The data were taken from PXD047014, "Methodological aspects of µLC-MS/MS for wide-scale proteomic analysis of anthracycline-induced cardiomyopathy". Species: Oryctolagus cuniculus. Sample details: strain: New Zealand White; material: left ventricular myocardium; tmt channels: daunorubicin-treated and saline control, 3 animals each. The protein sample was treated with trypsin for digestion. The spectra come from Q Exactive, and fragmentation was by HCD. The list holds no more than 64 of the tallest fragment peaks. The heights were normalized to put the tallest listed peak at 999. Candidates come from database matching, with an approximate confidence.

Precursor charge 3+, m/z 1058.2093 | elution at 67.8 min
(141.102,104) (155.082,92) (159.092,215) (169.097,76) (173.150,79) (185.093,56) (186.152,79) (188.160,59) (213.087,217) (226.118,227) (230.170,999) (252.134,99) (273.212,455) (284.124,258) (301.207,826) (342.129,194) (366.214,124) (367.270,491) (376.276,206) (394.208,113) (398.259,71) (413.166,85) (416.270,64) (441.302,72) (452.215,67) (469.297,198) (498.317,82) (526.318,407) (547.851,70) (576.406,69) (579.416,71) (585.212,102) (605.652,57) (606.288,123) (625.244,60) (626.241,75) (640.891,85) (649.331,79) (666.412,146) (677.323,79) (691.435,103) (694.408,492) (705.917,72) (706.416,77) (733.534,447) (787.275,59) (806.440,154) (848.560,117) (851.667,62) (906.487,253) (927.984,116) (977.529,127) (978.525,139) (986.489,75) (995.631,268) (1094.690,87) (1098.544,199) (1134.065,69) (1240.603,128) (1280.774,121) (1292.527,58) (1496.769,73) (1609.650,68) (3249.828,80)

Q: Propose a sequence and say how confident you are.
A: [+229.1629]-APAGPAPDAPEDAGDSDEWVFDK[+229.1629]K[+229.1629] 0.99

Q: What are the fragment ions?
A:
mz,ion
376.276,y1
733.534,y2
367.270,y2(2+)
848.560,y3
995.631,y4
498.317,y4(2+)
1094.690,y5
547.851,y5(2+)
1280.774,y6
640.891,y6(2+)
806.440,y9(2+)
927.984,y12(2+)
1098.544,y15(2+)
1134.065,y16(2+)
301.207,b1
398.259,b2
469.297,b3
526.318,b4
694.408,b6
906.487,b8
977.529,b9
416.270,y3-NH3(2+)
273.212,a1
441.302,a3
666.412,a6
141.102,int PA-CO
155.082,int GP
169.097,int PA
185.093,int PD-CO
213.087,int PD
226.118,int PAG
284.124,int APD
342.129,int PED
394.208,int PAGPA
413.166,int DAPE
452.215,int PAPDA
585.212,int PEDAGD
625.244,int PDAPED
159.092,immonium W
230.170,cleaved tag
978.525,b9+i

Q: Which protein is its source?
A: Myosin-binding protein C, cardiac-type (MYBPC3, A0A5F9D9Z5), residues 670 to 693.

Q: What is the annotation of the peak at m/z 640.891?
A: m/z 640.891 corresponds to y6(2+), i.e. the last 6 residues (WVFDKK), charge 2+.

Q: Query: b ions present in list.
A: b1, b2, b3, b4, b6, b8 and b9.

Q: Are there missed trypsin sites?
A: missed=1; after K23.